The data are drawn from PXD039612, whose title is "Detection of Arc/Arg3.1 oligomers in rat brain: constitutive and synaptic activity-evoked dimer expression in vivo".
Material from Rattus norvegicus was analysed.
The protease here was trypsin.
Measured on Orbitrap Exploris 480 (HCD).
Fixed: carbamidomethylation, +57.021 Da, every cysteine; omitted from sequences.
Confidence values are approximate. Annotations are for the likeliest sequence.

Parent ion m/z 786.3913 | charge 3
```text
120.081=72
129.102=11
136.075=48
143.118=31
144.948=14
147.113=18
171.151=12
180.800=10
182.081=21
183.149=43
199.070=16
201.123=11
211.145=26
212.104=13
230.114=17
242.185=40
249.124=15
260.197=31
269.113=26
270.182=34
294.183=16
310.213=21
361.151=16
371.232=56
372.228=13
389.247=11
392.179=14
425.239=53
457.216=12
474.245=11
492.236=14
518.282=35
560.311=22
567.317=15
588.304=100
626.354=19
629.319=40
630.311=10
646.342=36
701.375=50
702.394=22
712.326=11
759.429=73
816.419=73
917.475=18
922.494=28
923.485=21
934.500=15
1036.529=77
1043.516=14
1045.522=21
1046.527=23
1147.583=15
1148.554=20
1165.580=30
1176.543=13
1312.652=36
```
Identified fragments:
ion	m/z
y1	147.113
y2	260.197
y3	389.247
y4	518.282
y5	646.342
y6	759.429
y7	922.494
y8	1036.529
y9	1165.580
y10	1312.652
b2	211.145
b3	310.213
b4	425.239
b5	588.304
b6	701.375
b7	816.419
b8	917.475
b9	1045.522
y1-H2O	129.102
y2-H2O	242.185
y3-H2O	371.232
y5-NH3	629.319
y9-H2O	1147.583
y9-NH3	1148.554
a2	183.149
a5	560.311
internal TQ-H2O	212.104
internal TQ	230.114
immonium F	120.081
immonium Y	136.075
b9+i	1046.527
Leading candidate: PIVDYIDTQFENYLQEELK
Conf.: 99%
Mods: none | Molecular formula: C108H161N23O36 | Calculated monoisotopic mass: 2356.1475 Da | Share of listed intensity explained: 73% | Bond coverage: 17 of 18 | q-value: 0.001 | Protein: Septin-8 (Septin8, B0BNF1) | Residues: 119-137 | Species: Rattus norvegicus | Neutral mass: 2356.152 Da | Order not fixed by the main ion series: P1-I2